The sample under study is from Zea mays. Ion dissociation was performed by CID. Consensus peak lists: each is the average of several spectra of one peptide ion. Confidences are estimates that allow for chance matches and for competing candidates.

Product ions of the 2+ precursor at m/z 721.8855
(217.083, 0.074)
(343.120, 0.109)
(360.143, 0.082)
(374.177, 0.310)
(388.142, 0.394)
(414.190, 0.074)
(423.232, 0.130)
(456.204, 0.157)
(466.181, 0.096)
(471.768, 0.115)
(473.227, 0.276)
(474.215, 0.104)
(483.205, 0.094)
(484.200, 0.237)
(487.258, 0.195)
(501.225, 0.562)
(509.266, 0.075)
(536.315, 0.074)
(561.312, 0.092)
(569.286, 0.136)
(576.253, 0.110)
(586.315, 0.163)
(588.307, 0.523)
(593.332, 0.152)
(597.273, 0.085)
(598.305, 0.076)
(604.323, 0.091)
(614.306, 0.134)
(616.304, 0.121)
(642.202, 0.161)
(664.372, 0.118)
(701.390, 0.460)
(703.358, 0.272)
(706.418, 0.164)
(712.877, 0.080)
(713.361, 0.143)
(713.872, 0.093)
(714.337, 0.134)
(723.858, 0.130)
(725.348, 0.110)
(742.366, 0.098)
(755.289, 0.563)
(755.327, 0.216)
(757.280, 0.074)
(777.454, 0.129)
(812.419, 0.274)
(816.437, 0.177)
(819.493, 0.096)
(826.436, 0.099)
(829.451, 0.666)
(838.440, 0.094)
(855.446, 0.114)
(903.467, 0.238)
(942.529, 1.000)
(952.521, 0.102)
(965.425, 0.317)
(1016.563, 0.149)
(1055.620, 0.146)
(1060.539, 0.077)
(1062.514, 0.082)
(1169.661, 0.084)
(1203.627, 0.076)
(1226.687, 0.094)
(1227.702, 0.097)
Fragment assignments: 374.177 y3 +HAF, 487.258 y4 +I, 588.307 y5 +T, 701.390 y6 +L, 829.451 y7 +Q, 942.529 y8 +I, 471.768 y8^2+, 1055.620 y9 +I, 1169.661 y10 +N, 1226.687 y11 +G, 217.083 b2 +SE, 388.142 b4 +GN, 501.225 b5 +I, 614.306 b6 +I, 742.366 b7 +Q, 855.446 b8 +L, 812.419 y7-NH3, 484.200 b5-NH3, 597.273 b6-NH3, 725.348 b7-NH3, 360.143 a4, 473.227 a5, 586.315 a6, 712.877 prec-H2O^2+, 713.361 prec-NH3^2+, 414.190 int. EGNI, 423.232 int. TIHA, 713.872 prec-NH3^2+ iso1, 1227.702 y11 iso1
ID: SEGNIIQLTIHAF
Probability: 99%
Close rivals: -
Molecular formula: C65H103N17O20; Intensity explained: 58%; Residues whose order the peaks leave open: S1-E2, H11-F13